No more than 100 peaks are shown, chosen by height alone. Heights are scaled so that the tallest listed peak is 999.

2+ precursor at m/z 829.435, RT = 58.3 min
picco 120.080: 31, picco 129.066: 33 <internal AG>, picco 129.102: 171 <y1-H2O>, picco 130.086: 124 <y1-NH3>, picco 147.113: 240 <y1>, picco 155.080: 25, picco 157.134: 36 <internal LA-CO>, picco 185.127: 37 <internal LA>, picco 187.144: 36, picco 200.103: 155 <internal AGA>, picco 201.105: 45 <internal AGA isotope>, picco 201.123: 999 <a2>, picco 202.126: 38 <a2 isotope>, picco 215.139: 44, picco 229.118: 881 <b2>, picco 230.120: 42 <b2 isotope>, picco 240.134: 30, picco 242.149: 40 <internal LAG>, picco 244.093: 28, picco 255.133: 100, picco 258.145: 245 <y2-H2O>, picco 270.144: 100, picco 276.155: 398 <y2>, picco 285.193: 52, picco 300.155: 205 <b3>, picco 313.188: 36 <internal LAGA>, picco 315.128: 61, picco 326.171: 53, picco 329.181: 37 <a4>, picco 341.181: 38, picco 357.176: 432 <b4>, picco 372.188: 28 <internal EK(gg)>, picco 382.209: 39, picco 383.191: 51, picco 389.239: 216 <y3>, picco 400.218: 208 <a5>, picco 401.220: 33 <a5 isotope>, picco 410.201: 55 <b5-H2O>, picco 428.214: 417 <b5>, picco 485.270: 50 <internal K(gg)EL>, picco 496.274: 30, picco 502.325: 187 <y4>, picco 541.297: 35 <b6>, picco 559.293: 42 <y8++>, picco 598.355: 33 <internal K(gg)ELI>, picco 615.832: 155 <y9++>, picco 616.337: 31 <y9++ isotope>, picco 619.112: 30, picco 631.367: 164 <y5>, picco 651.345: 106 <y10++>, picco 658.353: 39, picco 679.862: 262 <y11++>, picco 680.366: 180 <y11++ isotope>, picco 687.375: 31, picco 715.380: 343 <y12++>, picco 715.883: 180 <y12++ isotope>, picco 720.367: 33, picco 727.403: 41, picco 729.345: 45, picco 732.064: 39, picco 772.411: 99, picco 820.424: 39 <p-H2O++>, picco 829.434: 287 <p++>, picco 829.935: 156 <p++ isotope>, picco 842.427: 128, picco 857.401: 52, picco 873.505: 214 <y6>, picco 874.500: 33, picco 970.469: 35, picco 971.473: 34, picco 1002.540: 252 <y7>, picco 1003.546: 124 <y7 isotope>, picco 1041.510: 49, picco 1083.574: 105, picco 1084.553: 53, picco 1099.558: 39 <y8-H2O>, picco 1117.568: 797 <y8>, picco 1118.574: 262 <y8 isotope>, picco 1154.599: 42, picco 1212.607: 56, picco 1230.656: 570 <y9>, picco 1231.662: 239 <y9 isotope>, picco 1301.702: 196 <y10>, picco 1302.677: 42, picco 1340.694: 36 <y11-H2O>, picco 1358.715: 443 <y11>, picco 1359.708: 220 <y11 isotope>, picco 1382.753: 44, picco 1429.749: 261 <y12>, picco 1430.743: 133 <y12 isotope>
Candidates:
#1 DLAGALDEK(gg)ELIEK (0.99)
Modified residues: a diglycine remnant of ubiquitin on K9
Monoisotopic mass: 1656.8570 Da
Matched intensity: 86%
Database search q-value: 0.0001
Protein match: ADP-ribosylation factor-like protein 8A (Arl8a, Q8VEH3)
Residues: 133-146
Organism: Mus musculus
Residues whose order the peaks leave open: D1-L2

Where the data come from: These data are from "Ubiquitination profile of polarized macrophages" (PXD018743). Sample: Mus musculus. The sample: material: macrophages; treatment: vehicle (PBS); extract: K-ε-GG ubiquitin remnant peptide enrichment. Protease used: trypsin. Acquisition details: instrument Q Exactive, fragmentation HCD.